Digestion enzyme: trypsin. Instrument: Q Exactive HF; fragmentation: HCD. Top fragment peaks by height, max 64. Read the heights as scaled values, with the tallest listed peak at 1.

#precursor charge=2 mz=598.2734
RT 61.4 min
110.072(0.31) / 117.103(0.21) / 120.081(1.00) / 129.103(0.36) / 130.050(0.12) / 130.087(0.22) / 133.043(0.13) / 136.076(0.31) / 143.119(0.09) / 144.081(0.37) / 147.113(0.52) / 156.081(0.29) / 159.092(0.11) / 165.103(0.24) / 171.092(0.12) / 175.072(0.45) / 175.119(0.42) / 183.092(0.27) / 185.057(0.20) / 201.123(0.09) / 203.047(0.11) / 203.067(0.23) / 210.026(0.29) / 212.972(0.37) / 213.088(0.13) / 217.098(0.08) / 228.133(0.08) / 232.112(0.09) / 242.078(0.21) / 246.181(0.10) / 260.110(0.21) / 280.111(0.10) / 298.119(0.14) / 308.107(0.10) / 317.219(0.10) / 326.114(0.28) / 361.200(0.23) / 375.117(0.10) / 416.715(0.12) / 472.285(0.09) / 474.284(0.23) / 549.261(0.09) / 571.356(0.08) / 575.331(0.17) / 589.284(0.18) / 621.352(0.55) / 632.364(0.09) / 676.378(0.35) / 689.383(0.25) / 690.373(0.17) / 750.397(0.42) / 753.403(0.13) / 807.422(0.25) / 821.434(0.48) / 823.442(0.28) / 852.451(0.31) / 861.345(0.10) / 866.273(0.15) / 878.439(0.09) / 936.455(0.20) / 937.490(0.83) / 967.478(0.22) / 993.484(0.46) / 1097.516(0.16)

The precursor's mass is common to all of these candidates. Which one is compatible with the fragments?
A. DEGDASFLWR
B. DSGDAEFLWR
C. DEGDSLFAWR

It's B: DSGDAEFLWR. A count of matched b and y ions gives 4 for A, 10 for B and 2 for C.

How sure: 99%
Fragment matches:
m/z 120.081: Imm-F
m/z 621.352: y_4+
m/z 821.434: y_6+
m/z 993.484: y_8+
m/z 175.072: a_2+
m/z 175.119: y_1+
m/z 750.397: y_5+
m/z 361.200: y_2+
m/z 474.284: y_3+
m/z 203.067: b_2+
m/z 242.078: b_3-H2O+
m/z 936.455: y_7+
m/z 185.057: b_2-H2O+
m/z 159.092: Imm-W
m/z 375.117: b_4+